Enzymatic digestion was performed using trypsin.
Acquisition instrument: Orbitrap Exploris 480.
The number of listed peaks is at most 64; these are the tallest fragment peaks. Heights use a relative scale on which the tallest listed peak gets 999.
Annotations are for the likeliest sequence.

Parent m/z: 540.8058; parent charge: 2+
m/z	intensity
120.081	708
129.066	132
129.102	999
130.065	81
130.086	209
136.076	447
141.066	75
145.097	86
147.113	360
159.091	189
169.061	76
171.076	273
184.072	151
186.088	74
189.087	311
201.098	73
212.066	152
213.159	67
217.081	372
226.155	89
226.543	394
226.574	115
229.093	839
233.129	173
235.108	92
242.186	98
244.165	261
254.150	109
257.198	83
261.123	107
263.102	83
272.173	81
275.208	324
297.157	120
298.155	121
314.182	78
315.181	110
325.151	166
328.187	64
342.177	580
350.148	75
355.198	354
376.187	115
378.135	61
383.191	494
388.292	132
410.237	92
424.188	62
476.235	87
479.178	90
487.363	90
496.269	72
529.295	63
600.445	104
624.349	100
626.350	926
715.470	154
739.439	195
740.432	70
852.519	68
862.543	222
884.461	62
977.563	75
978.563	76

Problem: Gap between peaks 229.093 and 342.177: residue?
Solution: The distance between the peaks is 113.084, which fits the residue mass of leucine or isoleucine (L/I), 113.084.

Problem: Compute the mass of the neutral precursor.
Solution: (m/z − 1.00728) × 2 = 1079.597 Da.

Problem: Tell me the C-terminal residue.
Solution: Lysine, written K.

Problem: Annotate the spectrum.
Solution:
- y1 +K, 147.113
- y2 +P, 244.165
- y5 +GVE, 529.295
- y6 +P, 626.350
- y7 +I, 739.439
- y8 +L, 852.519
- b2 +NN, 229.093
- b3 +L, 342.177
- y1-H2O, 129.102
- y1-NH3, 130.086
- y2-H2O, 226.155
- y3-H2O, 355.198
- b2-NH3, 212.066
- b3-NH3, 325.151
- a2, 201.098
- a3, 314.182
- internal-PGV, 254.150
- internal-PGVE, 383.191

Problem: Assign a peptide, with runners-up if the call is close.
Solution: NNLIPGVEPK - secure, 99%